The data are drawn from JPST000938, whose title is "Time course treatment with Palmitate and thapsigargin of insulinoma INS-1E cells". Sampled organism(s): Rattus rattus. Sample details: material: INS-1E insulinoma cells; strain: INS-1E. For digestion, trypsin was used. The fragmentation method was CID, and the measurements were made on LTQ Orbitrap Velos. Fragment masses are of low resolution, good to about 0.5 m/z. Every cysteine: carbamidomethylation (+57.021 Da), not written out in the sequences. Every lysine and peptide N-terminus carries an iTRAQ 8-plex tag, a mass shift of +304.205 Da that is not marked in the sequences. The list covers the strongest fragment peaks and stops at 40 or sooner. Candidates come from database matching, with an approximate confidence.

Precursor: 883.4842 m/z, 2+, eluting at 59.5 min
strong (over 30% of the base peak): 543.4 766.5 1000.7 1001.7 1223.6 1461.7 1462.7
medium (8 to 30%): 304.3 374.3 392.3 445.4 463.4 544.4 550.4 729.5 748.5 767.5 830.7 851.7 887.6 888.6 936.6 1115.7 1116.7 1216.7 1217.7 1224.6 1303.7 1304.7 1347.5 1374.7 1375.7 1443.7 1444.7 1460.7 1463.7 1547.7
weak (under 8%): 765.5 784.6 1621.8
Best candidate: SASTDLGTADVVLGR, probability 99%
Modifications: only the fixed ones; Chemical formula: C67[13C]7H128N21[15N]O27; Monoisotopic mass: 1764.9524 Da; Precursor error: +0.8 ppm; Share of listed intensity explained: 68%; Protein: R3H domain containing 2 (R3hdm2, A0A0G2K4E8); Residues: 922-936; Precursor neutral mass: 1764.954 Da
Matched peaks: 1000.7 -> y10, 766.5 -> b5, 543.4 -> y5, 1001.7 -> y10 13C, 1223.6 -> b10, 1374.7 -> y14, 1303.7 -> y13, 767.5 -> b5 13C, 1224.6 -> b10 13C, 1375.7 -> y14 13C, 1115.7 -> y11, 544.4 -> y5 13C, 887.6 -> y9, 1216.7 -> y12, 392.3 -> b1, 830.7 -> y8, 748.5 -> b5-H2O, 463.4 -> b2, 1217.7 -> y12 13C, 729.5 -> y7, 936.6 -> b7, 550.4 -> b3, 1116.7 -> y11 13C, 445.4 -> b2-H2O, 888.6 -> y9 13C